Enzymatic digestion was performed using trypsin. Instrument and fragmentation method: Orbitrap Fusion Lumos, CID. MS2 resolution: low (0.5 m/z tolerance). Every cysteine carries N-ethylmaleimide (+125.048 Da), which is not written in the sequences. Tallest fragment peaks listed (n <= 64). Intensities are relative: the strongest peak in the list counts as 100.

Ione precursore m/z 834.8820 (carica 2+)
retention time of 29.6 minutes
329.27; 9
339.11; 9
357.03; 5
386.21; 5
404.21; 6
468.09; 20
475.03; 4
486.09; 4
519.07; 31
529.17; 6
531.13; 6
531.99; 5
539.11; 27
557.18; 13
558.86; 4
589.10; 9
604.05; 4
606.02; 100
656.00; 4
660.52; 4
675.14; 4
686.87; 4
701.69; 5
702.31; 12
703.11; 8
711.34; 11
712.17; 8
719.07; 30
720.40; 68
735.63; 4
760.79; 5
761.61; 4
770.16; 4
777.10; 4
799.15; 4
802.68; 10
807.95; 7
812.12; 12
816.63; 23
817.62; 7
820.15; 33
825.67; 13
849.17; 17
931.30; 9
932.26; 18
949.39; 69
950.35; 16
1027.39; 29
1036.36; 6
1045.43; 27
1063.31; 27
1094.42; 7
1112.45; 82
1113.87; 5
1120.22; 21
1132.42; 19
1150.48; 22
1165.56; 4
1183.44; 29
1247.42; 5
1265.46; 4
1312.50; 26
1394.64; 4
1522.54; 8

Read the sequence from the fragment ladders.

Neutral mass 1667.749 Da (precursor m/z 834.8820, 2+).

y ions: C-terminus first, starting mass water plus a proton (19.018):
y? 404.21: +385.19 = a gap, left open
y? 519.07: +114.86 = D
y? 606.02: +86.95 = S
y? 719.07: +113.05 = L/I
y? 820.15: +101.08 = T
y? 949.39: +129.24 = E
y? 1112.45: +163.06 = Y
y? 1183.44: +70.99 = A
y? 1312.50: +129.06 = E
Subtracting the last y ion from MH+: 356.26 = a gap that may be C(+125.05) + K/Q (this step gives no order)

The b-ion series, read from the N-terminus, with a start of 1.007 (one proton):
b? 357.03: +356.02 = a gap that may be C(+125.05) + K/Q (this step gives no order)
b? 486.09: +129.06 = E
b? 557.18: +71.09 = A
b? 720.40: +163.22 = Y
b? 849.17: +128.77 = E
b? 1063.31: +214.14 = a gap that may be D + V, or L/I + T (this step gives no order)
b? 1150.48: +87.17 = S
b? 1265.46: +114.98 = D
b? 1394.64: +129.18 = E
b? 1522.54: +127.90 = K/Q
Last b -> MH+ - H2O (whole peptide): 128.21 = K/Q

Combined: {356.02}EAYETLSDE(K/Q)(K/Q). These steps give only the mass of each gap. L = Leu or Ile.

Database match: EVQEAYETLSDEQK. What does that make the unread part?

Gap 356.02 -> EVQ (356.170)
Total: 1667.753 Da calculated, 1667.749 Da from the precursor.

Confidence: near certain
Annotated peaks:
  404.21 y3
  519.07 y4
  606.02 y5
  719.07 y6
  820.15 y7
  949.39 y8
  1112.45 y9
  1183.44 y10
  1312.50 y11
  357.03 b3
  486.09 b4
  557.18 b5
  720.40 b6
  849.17 b7
  1063.31 b9
  1150.48 b10
  1265.46 b11
  1394.64 b12
  1522.54 b13
  386.21 y3-H2O
  589.10 y5-NH3
  931.30 y8-H2O
  1094.42 y9-H2O
  1165.56 y10-H2O
  339.11 b3-H2O
  468.09 b4-H2O
  539.11 b5-H2O
  1045.43 b9-H2O
  1132.42 b10-H2O
  1247.42 b11-H2O
  329.27 a3
  529.17 a5
  702.31 b6-H2O or y6-NH3
  932.26 b8-H2O or y8-NH3
  825.67 precursor-H2O++